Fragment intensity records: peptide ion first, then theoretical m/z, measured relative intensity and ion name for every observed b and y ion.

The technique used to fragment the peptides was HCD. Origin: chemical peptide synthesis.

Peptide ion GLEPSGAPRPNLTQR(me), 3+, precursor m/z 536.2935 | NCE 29
[171.113, 140] (b2)
[189.135, 10] (y1)
[300.155, 20] (b3)
[498.291, 190] (y8++)
[533.809, 20] (y9++)
[562.320, 130] (y10++)
[605.836, 230] (y11++)
[645.368, 20] (y5)
[645.844, 30] (b13++)
[654.363, 1000] (y12++)
[709.873, 50] (b14++)
[718.884, 110] (y13++)

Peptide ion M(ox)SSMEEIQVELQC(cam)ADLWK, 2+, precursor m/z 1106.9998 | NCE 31
[147.113, 90] (y1)
[235.075, 120] (b2)
[333.192, 240] (y2)
[446.276, 220] (y3)
[453.147, 100] (b4)
[561.303, 240] (y4)
[582.190, 120] (b5)
[632.340, 220] (y5)
[711.232, 420] (b6)
[792.371, 540] (y6)
[824.316, 110] (b7)
[920.429, 290] (y7)
[1033.514, 590] (y8)
[1051.443, 250] (b9)
[1162.556, 1000] (y9)
[1261.625, 700] (y10)
[1389.683, 810] (y11)
[1502.767, 340] (y12)

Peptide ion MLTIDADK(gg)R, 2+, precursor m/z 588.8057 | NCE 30
[175.119, 110] (y1)
[245.132, 310] (b2)
[346.180, 240] (b3)
[416.220, 60] (y6++)
[417.257, 270] (y2)
[466.743, 60] (y7++)
[523.285, 30] (y8++)
[532.284, 140] (y3)
[603.321, 260] (y4)
[718.348, 1000] (y5)
[831.432, 510] (y6)
[932.480, 860] (y7)
[1045.564, 80] (y8)

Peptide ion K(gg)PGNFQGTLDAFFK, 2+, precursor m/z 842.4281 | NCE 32
[147.113, 490] (y1)
[294.181, 940] (y2)
[340.198, 520] (b2)
[397.219, 290] (b3)
[441.250, 480] (y3)
[472.733, 50] (b8++)
[511.262, 250] (b4)
[512.287, 680] (y4)
[586.788, 180] (b10++)
[622.307, 140] (b11++)
[627.314, 280] (y5)
[658.331, 280] (b5)
[721.359, 1000] (y13++)
[740.398, 190] (y6)
[769.375, 80] (b13++)
[786.389, 250] (b6)
[841.445, 100] (y7)
[898.467, 790] (y8)
[1026.526, 370] (y9)
[1057.542, 100] (b9)
[1172.569, 160] (b10)
[1173.594, 530] (y10)
[1243.607, 270] (b11)
[1287.637, 190] (y11)
[1344.658, 610] (y12)
[1390.675, 230] (b12)
[1441.711, 710] (y13)
[1537.743, 100] (b13)

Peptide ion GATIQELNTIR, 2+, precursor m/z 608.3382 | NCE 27
[129.066, 20] (b2)
[175.119, 80] (y1)
[230.114, 290] (b3)
[288.203, 30] (y2)
[343.198, 100] (b4)
[389.251, 70] (y3)
[437.243, 80] (y7++)
[471.256, 20] (b5)
[493.785, 70] (y8++)
[503.294, 170] (y4)
[544.309, 30] (y9++)
[600.299, 30] (b6)
[616.378, 220] (y5)
[713.383, 20] (b7)
[745.420, 490] (y6)
[873.479, 1000] (y7)
[986.563, 140] (y8)
[1087.611, 30] (y9)

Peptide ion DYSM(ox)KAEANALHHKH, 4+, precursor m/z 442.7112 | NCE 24
[156.077, 140] (y1)
[279.098, 70] (b2)
[279.648, 20] (y4++)
[419.227, 20] (y11+++)
[421.231, 20] (y3)
[428.730, 20] (y7++)
[464.249, 70] (y8++)
[468.238, 60] (y12+++)
[497.249, 1000] (y13+++)
[528.770, 50] (y9++)
[538.256, 20] (b14+++)
[551.604, 40] (y14+++)
[558.290, 30] (y4)
[564.289, 60] (y10++)
[628.336, 70] (y11++)

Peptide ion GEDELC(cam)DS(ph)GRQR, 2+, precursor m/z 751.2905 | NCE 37
[175.119, 630] (y1)
[187.071, 630] (b2)
[302.098, 1000] (b3)
[303.178, 360] (y2)
[431.141, 610] (b4)
[459.279, 50] (y3)
[516.300, 230] (y4)
[536.224, 50] (y8++)
[544.225, 180] (b5)
[600.745, 190] (y9++)

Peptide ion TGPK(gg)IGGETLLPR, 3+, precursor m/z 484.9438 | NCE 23
[159.076, 160] (b2)
[175.119, 40] (y1)
[193.132, 10] (y3++)
[249.637, 10] (b4++)
[249.674, 60] (y4++)
[272.172, 490] (y2)
[300.197, 290] (y5++)
[306.179, 20] (b5++)
[334.690, 60] (b6++)
[363.201, 50] (b7++)
[364.719, 40] (y6++)
[385.256, 1000] (y3)
[393.229, 30] (y7++)
[421.740, 40] (y8++)
[427.722, 240] (b8++)
[478.246, 320] (b9++)
[498.267, 120] (b4)
[498.340, 780] (y4)
[534.788, 100] (b10++)
[591.330, 20] (b11++)
[599.388, 740] (y5)
[611.351, 360] (b5)
[647.878, 410] (y11++)
[668.373, 170] (b6)
[676.388, 60] (y12++)
[725.394, 150] (b7)
[728.430, 70] (y6)
[785.452, 80] (y7)
[842.473, 150] (y8)
[854.437, 390] (b8)
[955.484, 170] (b9)
[1068.568, 50] (b10)

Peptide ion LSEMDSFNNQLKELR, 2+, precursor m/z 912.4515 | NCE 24
[175.119, 509] (y1)
[201.123, 151] (b2)
[288.203, 962] (y2)
[330.166, 396] (b3)
[417.246, 812] (y3)
[461.206, 57] (b4)
[545.341, 490] (y4)
[576.233, 528] (b5)
[624.838, 792] (y10++)
[658.425, 396] (y5)
[663.265, 76] (b6)
[682.352, 396] (y11++)
[747.872, 773] (y12++)
[786.483, 170] (y6)
[812.393, 1000] (y13++)
[855.909, 812] (y14++)
[900.526, 434] (y7)
[924.377, 76] (b8)
[1014.569, 717] (y8)
[1161.637, 358] (y9)
[1248.670, 736] (y10)
[1279.562, 76] (b11)
[1363.696, 358] (y11)
[1536.700, 189] (b13)
[1649.784, 151] (b14)

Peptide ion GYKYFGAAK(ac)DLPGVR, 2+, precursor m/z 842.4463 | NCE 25
[175.119, 110] (y1)
[221.092, 20] (b2)
[331.209, 20] (y3)
[349.187, 230] (b3)
[428.262, 470] (y4)
[512.250, 540] (b4)
[541.346, 480] (y5)
[586.825, 10] (y11++)
[656.373, 200] (y6)
[659.319, 410] (b5)
[668.356, 50] (y12++)
[716.340, 100] (b6)
[732.404, 660] (y13++)
[787.377, 170] (b7)
[813.936, 60] (y14++)
[826.478, 210] (y7)
[858.414, 120] (b8)
[897.515, 370] (y8)
[968.552, 200] (y9)
[1025.574, 970] (y10)
[1028.520, 110] (b9)
[1143.547, 270] (b10)
[1172.642, 1000] (y11)
[1256.631, 260] (b11)
[1335.706, 820] (y12)
[1353.684, 20] (b12)
[1509.774, 60] (b14)